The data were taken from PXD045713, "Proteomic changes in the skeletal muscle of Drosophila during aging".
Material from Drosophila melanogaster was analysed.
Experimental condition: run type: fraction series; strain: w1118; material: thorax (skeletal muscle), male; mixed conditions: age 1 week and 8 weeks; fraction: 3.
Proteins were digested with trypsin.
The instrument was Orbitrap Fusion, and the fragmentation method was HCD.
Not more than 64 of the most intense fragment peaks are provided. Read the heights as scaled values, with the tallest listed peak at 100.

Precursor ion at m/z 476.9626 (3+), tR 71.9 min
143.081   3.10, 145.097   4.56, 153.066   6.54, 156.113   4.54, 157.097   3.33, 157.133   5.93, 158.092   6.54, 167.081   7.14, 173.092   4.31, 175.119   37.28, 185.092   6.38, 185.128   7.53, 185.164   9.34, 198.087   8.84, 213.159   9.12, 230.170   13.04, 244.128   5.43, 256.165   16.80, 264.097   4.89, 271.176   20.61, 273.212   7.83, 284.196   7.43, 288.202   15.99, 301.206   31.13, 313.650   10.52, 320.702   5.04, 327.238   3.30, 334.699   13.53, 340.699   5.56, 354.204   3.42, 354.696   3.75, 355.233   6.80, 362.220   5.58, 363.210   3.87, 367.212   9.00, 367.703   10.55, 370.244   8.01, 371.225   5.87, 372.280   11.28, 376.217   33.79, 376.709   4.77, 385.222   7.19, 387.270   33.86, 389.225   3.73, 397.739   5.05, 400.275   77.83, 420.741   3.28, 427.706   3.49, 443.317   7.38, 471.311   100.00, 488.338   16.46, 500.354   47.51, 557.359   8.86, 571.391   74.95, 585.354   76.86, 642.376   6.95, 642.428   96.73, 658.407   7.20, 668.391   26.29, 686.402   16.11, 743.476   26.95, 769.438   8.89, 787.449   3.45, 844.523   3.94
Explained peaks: 175.12 [y1], 288.20 [y2], 387.27 [y3], 500.35 [y4], 571.39 [y5], 642.43 [y6], 743.48 [y7], 844.52 [y8], 301.21 [b1], 400.28 [b2], 471.31 [b3], 585.35 [b4], 686.40 [b5], 787.45 [b6], 158.09 [y1-NH3], 271.18 [y2-NH3], 370.24 [y3-NH3], 668.39 [b5-H2O], 769.44 [b6-H2O], 273.21 [a1], 372.28 [a2], 443.32 [a3], 557.36 [a4], 658.41 [a5], 143.08 [int. AA], 145.10 [int. TA-CO], 157.13 [int. AL-CO], 173.09 [int. TA], 185.13 [int. AL], 185.16 [int. LV-CO], 213.16 [int. LV], 244.13 [int. TAA], 256.17 [int. AAL], 284.20 [int. ALV], 355.23 [int. AALV], 230.17 [tag ion]
ID: (tmt)-AVANTTAALVLR
How sure: 0.99
Modified residues: a TMT 6/10/11-plex tag on the N-terminus; Monoisotopic mass: 1427.8663 Da; Error: -0.2 ppm; Matched intensity: 80%; Cleavages seen: 11 of 11; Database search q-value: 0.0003; Observed mass: 1427.866 Da; Order not fixed by the main ion series: none